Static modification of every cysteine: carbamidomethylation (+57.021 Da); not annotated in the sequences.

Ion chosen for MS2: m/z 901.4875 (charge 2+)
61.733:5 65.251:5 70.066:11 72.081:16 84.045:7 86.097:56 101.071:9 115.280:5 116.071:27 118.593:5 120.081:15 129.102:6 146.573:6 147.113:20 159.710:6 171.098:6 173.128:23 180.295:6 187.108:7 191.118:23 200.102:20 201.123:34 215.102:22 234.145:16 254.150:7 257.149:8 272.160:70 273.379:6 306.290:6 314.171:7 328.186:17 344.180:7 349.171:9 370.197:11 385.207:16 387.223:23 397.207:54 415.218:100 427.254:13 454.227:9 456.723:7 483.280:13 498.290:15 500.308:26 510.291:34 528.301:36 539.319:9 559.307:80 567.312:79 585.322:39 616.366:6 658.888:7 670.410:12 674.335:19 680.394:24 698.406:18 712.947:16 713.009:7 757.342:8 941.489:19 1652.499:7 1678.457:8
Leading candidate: SIAE(+14.02)LGIYPAVDPLDSK, 90%
Formula: C82H132N18O27; Theoretical neutral mass: 1800.9509 Da; Precursor error: +5.3 ppm; Matched intensity: 76%; Bonds covered: 12 of 16; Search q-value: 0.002; Protein: ATP synthase subunit beta (CNAG_05918, J9VPP7); Residues: 406-422; Observed mass: 1800.960 Da
Peak labels: 147.113 [y1 +K] | 234.145 [y2 +S] | 349.171 [y3 +D] | 559.307 [y5 +PL] | 674.335 [y6 +D] | 941.489 [y9 +PAV] | 201.123 [b2 +SI] | 272.160 [b3 +A] | 415.218 [b4 +E(+14.02)] | 528.301 [b5 +L] | 585.322 [b6 +G] | 698.406 [b7 +I] | 129.102 [y1-H2O] | 254.150 [b3-H2O] | 397.207 [b4-H2O] | 510.291 [b5-H2O] | 567.312 [b6-H2O] | 680.394 [b7-H2O] | 173.128 [a2] | 387.223 [a4] | 500.308 [a5] | 670.410 [a7] | 187.108 [internal AE(+14.02)-CO] | 215.102 [internal AE(+14.02)] | 257.149 [internal E(+14.02)L] | 314.171 [internal E(+14.02)LG] | 328.186 [internal IAE(+14.02)] | 385.207 [internal AE(+14.02)LG] | 427.254 [internal E(+14.02)LGI] | 70.066 [immonium P] | 72.081 [immonium V] | 86.097 [immonium L/I]

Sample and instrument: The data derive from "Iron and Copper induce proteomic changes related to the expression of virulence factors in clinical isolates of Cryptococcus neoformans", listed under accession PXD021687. The sample was taken from Cryptococcus neoformans VNI. The sample: strain: clinical isolate 2807 (VNI); material: cytoplasmic protein extract of yeast cells; medium: minimal medium. The peptides come from proteins digested with trypsin. Mass spectrometer used: Q Exactive HF.